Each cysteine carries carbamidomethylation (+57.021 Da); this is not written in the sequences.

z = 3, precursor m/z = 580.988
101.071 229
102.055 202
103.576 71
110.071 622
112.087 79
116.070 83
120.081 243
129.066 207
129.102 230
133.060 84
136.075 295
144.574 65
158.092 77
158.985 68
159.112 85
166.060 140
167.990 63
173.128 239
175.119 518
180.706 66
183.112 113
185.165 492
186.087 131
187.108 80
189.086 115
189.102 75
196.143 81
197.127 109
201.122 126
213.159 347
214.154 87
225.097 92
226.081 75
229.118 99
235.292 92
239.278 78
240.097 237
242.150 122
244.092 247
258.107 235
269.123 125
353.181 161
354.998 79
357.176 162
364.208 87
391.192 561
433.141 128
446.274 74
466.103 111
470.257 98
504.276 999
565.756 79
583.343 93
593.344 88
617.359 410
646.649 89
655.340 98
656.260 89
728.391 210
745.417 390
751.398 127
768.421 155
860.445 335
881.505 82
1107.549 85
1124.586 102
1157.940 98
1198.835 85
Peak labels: 175.12 y1 +R; 391.19 y3 +SE; 504.28 y4 +L; 617.36 y5 +L; 745.42 y6 +Q; 860.45 y7 +D; 213.16 b2 +LV; 470.26 b4 +EQ; 583.34 b5 +L; 768.42 b7 +AN; 881.51 b8 +I; 1124.59 b10 +DQ; 158.09 y1-NH3; 728.39 y6-NH3; 364.21 y6-H2O++; 751.40 b7-NH3; 185.17 a2; 173.13 internal-LS-CO; 183.11 internal-LS-H2O; 186.09 internal-AN; 201.12 internal-LS; 214.15 internal-QL-CO; 229.12 internal-VE; 240.10 internal-EQ-H2O; 242.15 internal-QL; 244.09 internal-DQ; 258.11 internal-EQ; 357.18 internal-VEQ; 101.07 immonium Q; 102.06 immonium E; 112.09 immonium R-NH3
First choice: LVEQLANIDQLLSER 99%
Mods: none
Calculated mass: 1739.9418 Da
Share of listed intensity explained: 62%
Cleavages seen: 10 of 14
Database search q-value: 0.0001
Precursor neutral mass: 1739.942 Da
Residues the ladder does not order: L1-V2, E3-Q4, A6-N7, S13-E14

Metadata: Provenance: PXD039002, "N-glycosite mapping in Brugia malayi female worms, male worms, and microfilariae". The sample under study is from Brugia malayi. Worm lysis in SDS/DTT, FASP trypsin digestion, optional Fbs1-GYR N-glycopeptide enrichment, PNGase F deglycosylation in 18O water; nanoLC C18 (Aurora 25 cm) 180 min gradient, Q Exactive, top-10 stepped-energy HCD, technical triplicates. The protease used was trypsin. Spectrometer: Q Exactive.